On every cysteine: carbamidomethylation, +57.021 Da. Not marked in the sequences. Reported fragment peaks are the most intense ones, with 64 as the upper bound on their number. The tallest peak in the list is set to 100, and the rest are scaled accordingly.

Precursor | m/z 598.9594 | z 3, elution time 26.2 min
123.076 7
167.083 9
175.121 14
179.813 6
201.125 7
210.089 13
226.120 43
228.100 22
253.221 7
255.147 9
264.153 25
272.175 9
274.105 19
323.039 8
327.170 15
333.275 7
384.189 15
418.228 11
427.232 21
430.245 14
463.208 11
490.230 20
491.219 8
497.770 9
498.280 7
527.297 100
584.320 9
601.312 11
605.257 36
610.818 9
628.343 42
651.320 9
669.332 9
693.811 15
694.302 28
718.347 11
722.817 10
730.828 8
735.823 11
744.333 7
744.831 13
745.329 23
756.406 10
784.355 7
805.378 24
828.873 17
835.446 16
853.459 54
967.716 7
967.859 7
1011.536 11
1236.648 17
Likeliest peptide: DGTPSTPQGTPQTPGTPR
Match confidence: 0.99
Modifications: none
Elemental formula: C74H119N23O29
Intensity explained: 53%
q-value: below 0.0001
Protein: DNA replication licensing factor MCM4 (LOC113503128, A0A7E5WIZ7)
Protein positions: 45-62
Annotated peaks: {"175.121": "y(1)", "272.175": "y(2)", "430.245": "y(4)", "527.297": "y(5)", "264.153": "y(5)(2+)", "628.343": "y(6)", "756.406": "y(7)", "853.459": "y(8)", "427.232": "y(8)(2+)", "1011.536": "y(10)", "1236.648": "y(12)", "274.105": "b(3)", "784.355": "b(8)", "255.147": "y(2)-17", "835.446": "y(8)-18", "418.228": "y(8)-18(2+)", "226.120": "PQ internal", "327.170": "TPQ internal", "384.189": "TPQG internal"}

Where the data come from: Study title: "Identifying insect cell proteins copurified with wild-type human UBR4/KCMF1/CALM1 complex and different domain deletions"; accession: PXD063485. Sample source (organism): Trichoplusia ni. Recorded for this sample: strain: High Five cells; material: purified recombinant human UBR4/KCMF1/CALM1 complex with copurified insect proteins; extract: HisTrap affinity and size-exclusion purification. The digestion used trypsin. Run on Orbitrap Exploris 480, fragmented with HCD.